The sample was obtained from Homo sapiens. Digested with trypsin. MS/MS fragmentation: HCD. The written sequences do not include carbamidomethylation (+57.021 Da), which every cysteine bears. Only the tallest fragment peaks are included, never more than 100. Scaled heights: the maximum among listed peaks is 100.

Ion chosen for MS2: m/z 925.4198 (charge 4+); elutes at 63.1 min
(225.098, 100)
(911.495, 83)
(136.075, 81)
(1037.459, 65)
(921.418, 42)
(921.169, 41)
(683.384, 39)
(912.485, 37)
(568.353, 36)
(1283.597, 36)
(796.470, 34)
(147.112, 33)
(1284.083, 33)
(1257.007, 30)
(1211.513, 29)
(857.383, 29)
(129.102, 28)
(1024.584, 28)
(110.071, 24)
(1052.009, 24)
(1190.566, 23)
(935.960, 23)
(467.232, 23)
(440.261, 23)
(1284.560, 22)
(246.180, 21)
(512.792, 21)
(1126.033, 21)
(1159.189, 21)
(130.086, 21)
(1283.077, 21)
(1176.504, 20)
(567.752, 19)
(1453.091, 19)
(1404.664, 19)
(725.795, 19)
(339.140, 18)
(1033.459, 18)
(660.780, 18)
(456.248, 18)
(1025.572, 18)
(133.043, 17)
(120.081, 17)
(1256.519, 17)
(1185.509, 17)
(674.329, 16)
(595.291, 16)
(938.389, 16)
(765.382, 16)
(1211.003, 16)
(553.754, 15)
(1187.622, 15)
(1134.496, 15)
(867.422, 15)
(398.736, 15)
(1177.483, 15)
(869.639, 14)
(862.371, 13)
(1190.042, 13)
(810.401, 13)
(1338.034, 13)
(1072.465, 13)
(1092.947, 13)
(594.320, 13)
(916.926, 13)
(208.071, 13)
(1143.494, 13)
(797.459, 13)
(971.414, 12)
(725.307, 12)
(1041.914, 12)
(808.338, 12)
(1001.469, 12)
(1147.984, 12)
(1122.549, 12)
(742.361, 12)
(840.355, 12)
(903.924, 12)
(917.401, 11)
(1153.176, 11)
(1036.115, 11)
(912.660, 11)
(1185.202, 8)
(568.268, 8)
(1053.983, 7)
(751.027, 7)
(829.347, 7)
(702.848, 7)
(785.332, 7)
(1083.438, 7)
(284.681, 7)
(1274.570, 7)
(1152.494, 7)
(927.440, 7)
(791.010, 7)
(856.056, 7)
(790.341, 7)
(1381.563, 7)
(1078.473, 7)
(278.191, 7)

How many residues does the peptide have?
31 amino acid residues.

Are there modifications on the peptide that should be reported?
None.

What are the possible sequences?
SHNKQFDNYGEEFTMHDTIGCYLDIDKGHVK
Assignment confidence: 0.99

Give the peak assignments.
ion	m/z
immonium H	110.071
immonium F	120.081
y1-H2O+	129.102
y1-NH3+	130.086
immonium C(cam)	133.043
immonium Y	136.075
y1+	147.112
b2+	225.098
y2+	246.180
y5++	284.681
b3+	339.140
y7++	398.736
y4+	440.261
y8++	456.248
b4+	467.232
y9++	512.792
b9++	567.752
y5+	568.353
y10++	594.320
b5+	595.291
b11++	660.780
y11++	674.329
y6+	683.384
y12++	702.848
b12++	725.307
b6+	742.361
b13-NH3++	790.341
y7+	796.470
b7-NH3+	840.355
b7+	857.383
y15++	867.422
y8+	911.495
precursor-NH3++++	921.169
precursor-NH3++++ isotope	921.418
y16-NH3++	927.440
y16++	935.960
b8+	971.414
y17++	1001.469
y9+	1024.584
y18++	1052.009
b9+	1134.496
b19++	1147.984
b20++	1176.504
y10+	1187.622
y20++	1190.042
b21++	1256.519
y22-NH3++	1274.570
y22++	1283.077
b22++	1338.034

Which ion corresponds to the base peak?
m/z 225.098, ion b2+, the first 2 residues (SH), charge 1+.

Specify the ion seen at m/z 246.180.
m/z 246.180 is identified as y2+, representing the last 2 residues (VK), charge 1+.

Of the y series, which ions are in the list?
y1, y2, y4, y5, y6, y7, y8, y9, y10, y11, y12, y15, y16, y17, y18, y20 and y22.

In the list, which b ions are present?
b2, b3, b4, b5, b6, b7, b8, b9, b11, b12, b19, b20, b21 and b22.